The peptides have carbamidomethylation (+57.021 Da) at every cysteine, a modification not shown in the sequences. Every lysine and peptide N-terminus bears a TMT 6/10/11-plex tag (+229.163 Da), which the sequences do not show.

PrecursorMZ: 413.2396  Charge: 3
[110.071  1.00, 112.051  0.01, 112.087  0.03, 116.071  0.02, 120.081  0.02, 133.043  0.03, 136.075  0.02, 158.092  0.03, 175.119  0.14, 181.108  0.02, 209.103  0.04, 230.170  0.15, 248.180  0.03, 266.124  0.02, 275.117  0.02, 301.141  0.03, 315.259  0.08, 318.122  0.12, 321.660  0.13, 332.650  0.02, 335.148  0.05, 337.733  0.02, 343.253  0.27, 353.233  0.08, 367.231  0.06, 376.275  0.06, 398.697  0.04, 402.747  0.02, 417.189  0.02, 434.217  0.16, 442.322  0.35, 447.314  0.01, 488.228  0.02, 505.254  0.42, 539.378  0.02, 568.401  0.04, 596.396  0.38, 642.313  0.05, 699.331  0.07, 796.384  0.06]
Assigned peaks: 110.071 -> imm. H | 112.087 -> imm. R-NH3 | 133.043 -> imm. C(cam) | 158.092 -> y_1-NH3+ | 175.119 -> y_1+ | 181.108 -> HA-CO internal | 209.103 -> HA internal | 230.170 -> intact tag | 266.124 -> GHA internal | 315.259 -> a_1+ | 318.122 -> y_2-NH3+ | 321.660 -> y_5++ | 335.148 -> y_2+ | 343.253 -> b_1+ | 367.231 -> b_5++ | 398.697 -> y_7++ | 402.747 -> b_6++ | 417.189 -> y_3-NH3+ | 434.217 -> y_3+ | 442.322 -> b_2+ | 488.228 -> y_4-NH3+ | 505.254 -> y_4+ | 539.378 -> b_3+ | 568.401 -> a_4+ | 596.396 -> b_4+ | 642.313 -> y_5+ | 699.331 -> y_6+ | 796.384 -> y_7+
Interpretation: IVPGHAVCR, high, 99%
Mods: only the fixed ones; Formula: C51[13C]4H93N16[15N]O13S; Precursor mass error: +0.5 ppm; Share of listed intensity explained: 92%; Cleavages seen: 8 of 8; Protein: Semaphorin 4C (LOC107049953, A0A8V0ZKQ5); Protein positions: 745-753; Protein's organism: Gallus gallus; Neutral mass: 1236.697 Da

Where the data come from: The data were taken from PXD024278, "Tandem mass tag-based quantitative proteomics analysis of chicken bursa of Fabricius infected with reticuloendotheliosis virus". The sample was taken from Gallus gallus. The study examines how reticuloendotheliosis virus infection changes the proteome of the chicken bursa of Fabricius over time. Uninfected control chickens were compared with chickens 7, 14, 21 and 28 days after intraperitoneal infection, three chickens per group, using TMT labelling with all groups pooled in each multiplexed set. Peptides were produced with trypsin as the protease. Precursors were fragmented using HCD; instrument: Q Exactive Plus.